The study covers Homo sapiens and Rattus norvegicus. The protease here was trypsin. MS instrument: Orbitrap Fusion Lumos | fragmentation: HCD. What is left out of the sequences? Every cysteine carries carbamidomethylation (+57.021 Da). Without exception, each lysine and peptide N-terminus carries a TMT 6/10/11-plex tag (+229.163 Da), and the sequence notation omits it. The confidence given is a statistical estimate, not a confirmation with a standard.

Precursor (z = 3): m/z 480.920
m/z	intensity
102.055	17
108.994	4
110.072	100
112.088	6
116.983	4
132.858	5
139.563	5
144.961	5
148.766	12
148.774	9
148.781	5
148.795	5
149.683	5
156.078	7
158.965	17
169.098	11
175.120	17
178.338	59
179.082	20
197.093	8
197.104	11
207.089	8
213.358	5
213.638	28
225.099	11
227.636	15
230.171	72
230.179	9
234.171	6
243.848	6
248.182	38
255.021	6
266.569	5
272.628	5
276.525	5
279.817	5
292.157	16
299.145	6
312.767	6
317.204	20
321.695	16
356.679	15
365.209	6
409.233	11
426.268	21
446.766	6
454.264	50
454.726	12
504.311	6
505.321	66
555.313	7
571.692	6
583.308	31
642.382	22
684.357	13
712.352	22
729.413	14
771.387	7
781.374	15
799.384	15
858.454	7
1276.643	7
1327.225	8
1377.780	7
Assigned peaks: 505.321 is y2; 642.382 is y3; 321.695 is y3++; 729.413 is y4; 365.209 is y4++; 858.454 is y5; 317.204 is b1; 454.264 is b2; 227.636 is b2++; 583.308 is b3; 292.157 is b3++; 712.352 is b4; 356.679 is b4++; 799.384 is b5; 781.374 is b5-H2O; 426.268 is a2; 555.313 is a3; 684.357 is a4; 771.387 is a5; 197.104 is internal SH-CO; 207.089 is internal SH-H2O; 225.099 is internal SH; 102.055 is imm E; 110.072 is imm H; 230.171 is cleaved tag
Suggested sequence: SHEESHKE - 0.99
PTMs: only the fixed ones
Formula: C55[13C]8H99N15[15N]2O21
Theoretical neutral mass: 1439.7411 Da
Explained intensity: 60%
Protein match: Protein S100-A8 (S100A8, P05109)